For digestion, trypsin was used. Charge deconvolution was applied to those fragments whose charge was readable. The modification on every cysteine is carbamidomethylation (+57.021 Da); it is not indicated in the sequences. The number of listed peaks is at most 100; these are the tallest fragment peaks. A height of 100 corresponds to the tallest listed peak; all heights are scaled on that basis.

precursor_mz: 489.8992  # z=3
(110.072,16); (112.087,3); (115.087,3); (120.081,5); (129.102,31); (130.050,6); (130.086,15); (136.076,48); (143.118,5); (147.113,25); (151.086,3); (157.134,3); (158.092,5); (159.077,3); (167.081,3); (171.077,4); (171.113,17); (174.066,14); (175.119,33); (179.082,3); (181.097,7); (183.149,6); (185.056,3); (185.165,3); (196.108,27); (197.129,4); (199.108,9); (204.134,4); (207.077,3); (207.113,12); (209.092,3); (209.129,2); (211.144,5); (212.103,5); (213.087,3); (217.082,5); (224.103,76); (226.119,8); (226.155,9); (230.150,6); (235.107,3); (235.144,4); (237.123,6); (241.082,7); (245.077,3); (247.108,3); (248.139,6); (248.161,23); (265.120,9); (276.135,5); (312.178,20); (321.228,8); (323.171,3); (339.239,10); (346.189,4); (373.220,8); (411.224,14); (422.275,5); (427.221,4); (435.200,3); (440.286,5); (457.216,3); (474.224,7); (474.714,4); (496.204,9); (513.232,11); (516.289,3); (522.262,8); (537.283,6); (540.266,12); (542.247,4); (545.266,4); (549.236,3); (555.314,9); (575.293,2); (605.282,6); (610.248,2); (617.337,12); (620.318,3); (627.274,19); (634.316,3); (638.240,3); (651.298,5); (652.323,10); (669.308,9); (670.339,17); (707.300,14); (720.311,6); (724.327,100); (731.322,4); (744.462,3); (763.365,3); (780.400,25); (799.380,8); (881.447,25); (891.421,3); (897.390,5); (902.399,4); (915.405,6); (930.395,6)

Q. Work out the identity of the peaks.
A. y1 +K = 147.113; y2 +T = 248.161; y3 +Y = 411.224; y4 +E = 540.266; y5 +E = 669.308; b2 +KP = 226.155; b3 +L = 339.239; b4 +T = 440.286; b5 +D = 555.314; b6 +D = 670.339; b7 +E = 799.380; y1-H2O = 129.102; y1-NH3 = 130.086; y2-H2O = 230.150; y5-H2O = 651.298; b2-NH3 = 209.129; b3-H2O = 321.228; b4-H2O = 422.275; b6-H2O = 652.323; internal-PLTD = 427.221; internal-PLTDD = 542.247; imm Y = 136.076

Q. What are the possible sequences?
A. KPLTDDEEEYTK (prob. 0.99)

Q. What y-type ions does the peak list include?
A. y1, y2, y3, y4 and y5.

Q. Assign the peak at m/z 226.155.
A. The identity of the m/z 226.155 peak is b2: the first 2 residues (KP), charge 1+.

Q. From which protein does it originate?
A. Protein immune deficiency (LOC118270453, A0A9R0D6I7, Spodoptera frugiperda), residues 84 to 95.